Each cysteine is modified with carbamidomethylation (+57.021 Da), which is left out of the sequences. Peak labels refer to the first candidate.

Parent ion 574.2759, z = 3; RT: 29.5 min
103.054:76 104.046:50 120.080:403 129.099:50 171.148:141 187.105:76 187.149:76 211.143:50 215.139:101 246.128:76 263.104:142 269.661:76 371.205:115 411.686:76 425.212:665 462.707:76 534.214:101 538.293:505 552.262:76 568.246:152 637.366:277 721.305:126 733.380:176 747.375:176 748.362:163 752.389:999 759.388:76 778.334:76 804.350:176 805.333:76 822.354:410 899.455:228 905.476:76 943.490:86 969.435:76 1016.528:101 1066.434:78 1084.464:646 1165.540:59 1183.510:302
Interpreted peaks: 425.212 y3 | 538.293 y4 | 637.366 y5 | 752.389 y6 | 899.455 y7 | 721.305 b6 | 822.354 b7 | 411.686 b7++ | 969.435 b8 | 1084.464 b9 | 1183.510 b10 | 804.350 b7-H2O | 805.333 b7-NH3 | 1066.434 b9-H2O | 534.214 b9-NH3++ | 120.080 imm. F
Match: KAYEDNTFDVIYSR
How sure: 0.90
Formula: C77H113N19O26; Precursor mass error: -2.6 ppm; Intensity explained: 69%; Protein match: phosphoethanolamine N-methyltransferase (CEY00_Acc21809, A0A2R6P325); Species: Actinidia chinensis; Measured neutral mass: 1719.806 Da

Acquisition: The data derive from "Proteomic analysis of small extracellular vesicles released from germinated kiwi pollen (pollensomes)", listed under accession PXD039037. The biological material was derived from Actinidia chinensis. Recorded for this sample: material: extracellular vesicles from pollen; treatment: germinated pollen; medium: germination medium (10% sucrose, boric acid, calcium nitrate). Protease for the digest: trypsin. Mass spectrometer used: TripleTOF 6600.